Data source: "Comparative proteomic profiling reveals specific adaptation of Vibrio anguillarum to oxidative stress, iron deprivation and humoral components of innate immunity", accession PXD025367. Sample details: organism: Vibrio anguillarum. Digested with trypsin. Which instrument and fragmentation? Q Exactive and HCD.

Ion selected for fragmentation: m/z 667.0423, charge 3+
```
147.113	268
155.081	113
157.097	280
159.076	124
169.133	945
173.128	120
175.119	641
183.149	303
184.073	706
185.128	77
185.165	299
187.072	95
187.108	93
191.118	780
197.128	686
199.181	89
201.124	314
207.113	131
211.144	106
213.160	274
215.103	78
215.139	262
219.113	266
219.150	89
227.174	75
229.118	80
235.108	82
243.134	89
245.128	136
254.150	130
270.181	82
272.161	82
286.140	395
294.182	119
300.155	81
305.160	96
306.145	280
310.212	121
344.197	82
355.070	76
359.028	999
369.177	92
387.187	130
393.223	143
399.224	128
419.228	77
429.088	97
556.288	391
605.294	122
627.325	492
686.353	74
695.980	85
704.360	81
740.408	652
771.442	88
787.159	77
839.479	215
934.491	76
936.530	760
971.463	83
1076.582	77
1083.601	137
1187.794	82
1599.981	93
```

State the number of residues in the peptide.
Number of residues: 18.

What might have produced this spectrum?
AFSLADVIVFPVIAYAFR, almost certain, 99%

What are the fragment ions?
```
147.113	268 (unknown)
155.081	113 (unknown)
157.097	280 (unknown)
159.076	124 (unknown)
169.133	945 (unknown)
173.128	120 (unknown)
175.119	641 (y1)
183.149	303 (unknown)
184.073	706 (unknown)
185.128	77 (unknown)
185.165	299 (unknown)
187.072	95 (unknown)
187.108	93 (unknown)
191.118	780 (a2)
197.128	686 (unknown)
199.181	89 (unknown)
201.124	314 (unknown)
207.113	131 (unknown)
211.144	106 (unknown)
213.160	274 (unknown)
215.103	78 (unknown)
215.139	262 (unknown)
219.113	266 (b2)
219.150	89 (unknown)
227.174	75 (unknown)
229.118	80 (unknown)
235.108	82 (unknown)
243.134	89 (unknown)
245.128	136 (unknown)
254.150	130 (internal-SLA-H2O)
270.181	82 (unknown)
272.161	82 (internal-SLA)
286.140	395 (internal-ADV)
294.182	119 (unknown)
300.155	81 (internal-LAD)
305.160	96 (y2-NH3)
306.145	280 (b3)
310.212	121 (internal-PVI)
344.197	82 (internal-VFP)
355.070	76 (unknown)
359.028	999 (unknown)
369.177	92 (unknown)
387.187	130 (internal-SLAD)
393.223	143 (y3)
399.224	128 (internal-LADV)
419.228	77 (b4)
429.088	97 (unknown)
556.288	391 (y4)
605.294	122 (b6)
627.325	492 (y5)
686.353	74 (b7-H2O)
695.980	85 (unknown)
704.360	81 (b7)
740.408	652 (y6)
771.442	88 (unknown)
787.159	77 (unknown)
839.479	215 (y7)
934.491	76 (unknown)
936.530	760 (y8)
971.463	83 (unknown)
1076.582	77 (unknown)
1083.601	137 (y9)
1187.794	82 (unknown)
1599.981	93 (unknown)
```

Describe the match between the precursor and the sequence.
Against the calculated m/z of 667.0399, the error is +3.6 ppm.

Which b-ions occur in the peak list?
b2, b3, b4, b6 and b7.

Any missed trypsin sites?
No, none.